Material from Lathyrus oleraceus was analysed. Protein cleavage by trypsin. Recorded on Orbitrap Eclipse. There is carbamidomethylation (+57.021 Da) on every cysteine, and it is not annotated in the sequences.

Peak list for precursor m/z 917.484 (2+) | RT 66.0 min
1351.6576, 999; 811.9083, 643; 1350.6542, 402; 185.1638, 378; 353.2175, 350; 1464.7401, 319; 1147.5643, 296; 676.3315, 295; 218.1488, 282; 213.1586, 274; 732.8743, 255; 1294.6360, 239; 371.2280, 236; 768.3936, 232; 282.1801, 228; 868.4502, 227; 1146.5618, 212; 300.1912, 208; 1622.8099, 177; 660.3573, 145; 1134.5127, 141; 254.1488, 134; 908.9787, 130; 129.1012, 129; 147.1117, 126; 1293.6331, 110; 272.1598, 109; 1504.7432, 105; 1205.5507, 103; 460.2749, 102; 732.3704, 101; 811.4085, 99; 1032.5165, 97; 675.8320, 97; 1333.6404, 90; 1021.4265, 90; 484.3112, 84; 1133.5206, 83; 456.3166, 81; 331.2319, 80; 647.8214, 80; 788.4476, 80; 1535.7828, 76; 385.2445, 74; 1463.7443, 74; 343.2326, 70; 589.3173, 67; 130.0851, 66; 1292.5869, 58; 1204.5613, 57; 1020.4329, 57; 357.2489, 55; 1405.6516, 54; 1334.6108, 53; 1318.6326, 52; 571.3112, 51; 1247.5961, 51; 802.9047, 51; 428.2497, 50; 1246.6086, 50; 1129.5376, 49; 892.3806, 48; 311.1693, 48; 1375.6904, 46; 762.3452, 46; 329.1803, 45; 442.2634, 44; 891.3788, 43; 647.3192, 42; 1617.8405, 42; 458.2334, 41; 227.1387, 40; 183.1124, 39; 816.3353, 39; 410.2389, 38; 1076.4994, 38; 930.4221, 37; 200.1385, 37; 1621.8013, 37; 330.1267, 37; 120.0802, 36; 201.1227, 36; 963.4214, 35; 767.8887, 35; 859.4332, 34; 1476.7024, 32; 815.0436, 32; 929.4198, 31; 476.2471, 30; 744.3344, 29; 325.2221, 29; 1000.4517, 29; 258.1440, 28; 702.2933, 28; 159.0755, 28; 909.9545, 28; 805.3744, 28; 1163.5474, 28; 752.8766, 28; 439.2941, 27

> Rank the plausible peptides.
  VLSALGFNDEKAEEIAK, probability 99%

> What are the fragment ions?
{"immonium F": 120.0802, "y1-H2O": 129.1012, "y1-NH3": 130.0851, "y1": 147.1117, "int. SA": 159.0755, "a2": 185.1638, "y2-H2O": 200.1385, "y2-NH3": 201.1227, "b2": 213.1586, "y2": 218.1488, "int. LSA-H2O": 254.1488, "int. EK": 258.1440, "int. LSA": 272.1598, "b3-H2O": 282.1801, "b3": 300.1912, "int. EKA-H2O": 311.1693, "int. EKA": 329.1803, "int. AEE": 330.1267, "y3": 331.2319, "a4": 343.2326, "b4-H2O": 353.2175, "b4": 371.2280, "int. LSAL": 385.2445, "y4-H2O": 442.2634, "a5": 456.3166, "y4": 460.2749, "b5": 484.3112, "y5-H2O": 571.3112, "y5": 589.3173, "y11++": 647.3192, "y6": 660.3573, "y12++": 675.8320, "y13++": 732.3704, "y14++": 767.8887, "y7": 788.4476, "y15++": 811.4085, "y16-NH3++": 859.4332, "parent-NH3++": 908.9787, "y9": 1032.5165, "y10-NH3": 1129.5376, "y10": 1146.5618, "y10 iso1": 1147.5643, "y11": 1293.6331, "y12": 1350.6542, "y13": 1463.7443, "y15": 1621.8013}

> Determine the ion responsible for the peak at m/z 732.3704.
m/z 732.3704: y13++, the last 13 residues (LGFNDEKAEEIAK), charge 2+.

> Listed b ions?
b2, b3, b4 and b5.